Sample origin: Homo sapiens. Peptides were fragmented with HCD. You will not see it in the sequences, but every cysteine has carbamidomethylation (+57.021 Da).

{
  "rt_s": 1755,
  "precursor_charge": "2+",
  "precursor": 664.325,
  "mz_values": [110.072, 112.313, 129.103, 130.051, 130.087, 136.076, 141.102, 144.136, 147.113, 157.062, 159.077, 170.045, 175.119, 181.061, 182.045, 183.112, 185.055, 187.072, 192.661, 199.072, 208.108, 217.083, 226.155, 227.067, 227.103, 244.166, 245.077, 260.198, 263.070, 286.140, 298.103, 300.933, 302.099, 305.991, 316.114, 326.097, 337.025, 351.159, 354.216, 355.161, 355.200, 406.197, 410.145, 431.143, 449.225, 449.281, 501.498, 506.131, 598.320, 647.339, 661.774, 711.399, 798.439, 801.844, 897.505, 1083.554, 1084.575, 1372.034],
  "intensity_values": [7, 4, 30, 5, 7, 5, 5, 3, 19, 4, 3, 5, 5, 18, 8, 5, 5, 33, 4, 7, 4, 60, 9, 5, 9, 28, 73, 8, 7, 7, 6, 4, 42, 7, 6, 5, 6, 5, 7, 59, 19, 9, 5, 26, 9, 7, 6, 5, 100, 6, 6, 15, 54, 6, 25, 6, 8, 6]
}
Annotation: 129.10 y1-H2O | 130.09 y1-NH3 | 147.11 y1 | 159.08 internal EG-CO | 187.07 internal EG | 217.08 a2 | 226.16 y2-H2O | 227.07 b2-H2O | 227.10 internal PE | 244.17 y2 | 245.08 b2 | 286.14 internal GEV | 298.10 internal EGE-H2O | 302.10 b3 | 316.11 internal EGE | 354.22 y3-H2O | 355.16 internal PEQ | 355.20 y3-NH3 | 431.14 b4 | 598.32 y5 | 711.40 y6 | 798.44 y7 | 897.51 y8
Peptide matches:
1) DEGEVSLPEQPK | confident, 99%
Modifications: none; Calculated monoisotopic mass: 1326.6303 Da; Protein: Tigger transposable element-derived protein 6 (TIGD6, Q17RP2); Residues: 452-463; Species: Homo sapiens; Precursor neutral mass: 1326.635 Da; Residues the ladder does not order: D1-E2, P8-Q10